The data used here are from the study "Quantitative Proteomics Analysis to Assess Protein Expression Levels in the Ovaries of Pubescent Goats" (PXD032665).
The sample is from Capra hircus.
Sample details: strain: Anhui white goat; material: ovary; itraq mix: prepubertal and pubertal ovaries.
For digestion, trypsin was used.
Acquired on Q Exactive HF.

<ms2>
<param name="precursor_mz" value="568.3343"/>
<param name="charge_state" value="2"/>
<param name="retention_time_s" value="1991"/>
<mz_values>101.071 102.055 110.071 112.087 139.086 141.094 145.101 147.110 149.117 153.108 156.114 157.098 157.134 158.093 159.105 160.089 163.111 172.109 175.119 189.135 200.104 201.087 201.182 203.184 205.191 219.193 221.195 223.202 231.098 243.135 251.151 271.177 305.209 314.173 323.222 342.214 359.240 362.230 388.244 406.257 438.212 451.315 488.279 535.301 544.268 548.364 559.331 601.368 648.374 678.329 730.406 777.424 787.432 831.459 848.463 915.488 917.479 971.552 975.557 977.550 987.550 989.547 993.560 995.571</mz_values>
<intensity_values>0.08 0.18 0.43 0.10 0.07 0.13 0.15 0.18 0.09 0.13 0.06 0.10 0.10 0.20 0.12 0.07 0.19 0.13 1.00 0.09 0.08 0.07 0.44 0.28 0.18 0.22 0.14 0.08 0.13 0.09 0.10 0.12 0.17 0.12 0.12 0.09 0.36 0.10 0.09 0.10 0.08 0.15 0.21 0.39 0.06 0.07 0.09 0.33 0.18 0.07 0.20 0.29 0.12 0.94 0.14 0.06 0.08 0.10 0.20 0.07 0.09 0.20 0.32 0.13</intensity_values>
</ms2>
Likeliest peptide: (+304.21)-TELEALR
Conf.: tentative
Alternative assignments: (+304.21)-TELEAIR - doubtful; (+304.21)-TEIEALR - doubtful
These differ only by I and L, which have the same mass.
Measured neutral mass: 1134.654 Da
Labelled peaks, taking the likeliest candidate: y1 175.119, y3 359.240, y4 488.279, y5 601.368, y6 730.406, b1 406.257, b2 535.301, b3 648.374, b4 777.424, b5 848.463, y1-NH3 158.093, y2-NH3 271.177, y3-NH3 342.214, precursor-H2O++ 559.331, imm(E) 102.055, imm(R-NH3) 112.087, tag ion 305.209